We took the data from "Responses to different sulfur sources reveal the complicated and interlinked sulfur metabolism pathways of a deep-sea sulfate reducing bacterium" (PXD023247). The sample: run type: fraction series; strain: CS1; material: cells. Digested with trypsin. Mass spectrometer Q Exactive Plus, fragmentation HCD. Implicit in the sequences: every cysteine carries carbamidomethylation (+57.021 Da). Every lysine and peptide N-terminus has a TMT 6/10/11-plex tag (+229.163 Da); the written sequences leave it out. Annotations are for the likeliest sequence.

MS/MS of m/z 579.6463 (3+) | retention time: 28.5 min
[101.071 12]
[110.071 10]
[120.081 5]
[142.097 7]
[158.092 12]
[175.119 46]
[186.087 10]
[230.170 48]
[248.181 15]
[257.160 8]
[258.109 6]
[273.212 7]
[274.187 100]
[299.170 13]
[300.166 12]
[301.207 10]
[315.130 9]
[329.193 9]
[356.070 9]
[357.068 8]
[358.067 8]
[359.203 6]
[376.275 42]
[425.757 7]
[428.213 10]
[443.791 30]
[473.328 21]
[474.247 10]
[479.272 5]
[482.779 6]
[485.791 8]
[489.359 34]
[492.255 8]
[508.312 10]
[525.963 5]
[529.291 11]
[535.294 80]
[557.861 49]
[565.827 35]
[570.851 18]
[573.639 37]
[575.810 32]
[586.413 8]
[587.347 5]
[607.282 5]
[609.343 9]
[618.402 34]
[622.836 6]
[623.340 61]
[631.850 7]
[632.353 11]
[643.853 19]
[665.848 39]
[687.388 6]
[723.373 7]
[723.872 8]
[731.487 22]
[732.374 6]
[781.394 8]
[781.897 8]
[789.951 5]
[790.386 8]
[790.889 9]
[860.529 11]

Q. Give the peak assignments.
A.
y1 +R	175.119
y2 +V	274.187
y3 +W[Dioxidation]	492.255
y4 +D	607.282
b1 +A	301.207
b4^2 +LKD	443.791
b5^2 +E	508.312
b6^2 +D	565.827
b7^2 +D	623.340
b8^2 +W[Dioxidation]	732.374
y1-NH3	158.092
y2-NH3	257.160
y3-H2O	474.247
b8-H2O^2	723.373
a1	273.212
p-H2O^3	573.639
tag ion	230.170
b8-H2O^2 isotope	723.872

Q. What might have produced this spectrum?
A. ALKDEDDW[Dioxidation]VR (90%)

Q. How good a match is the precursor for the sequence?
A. That is an error of +1.4 ppm, since the calculated m/z is 579.6455.

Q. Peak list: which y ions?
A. y1, y2, y3 and y4.

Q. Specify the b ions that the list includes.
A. b1, b4, b5, b6, b7 and b8.

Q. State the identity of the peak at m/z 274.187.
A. It is y2 at m/z 274.187: the last 2 residues (VR), charge 1+.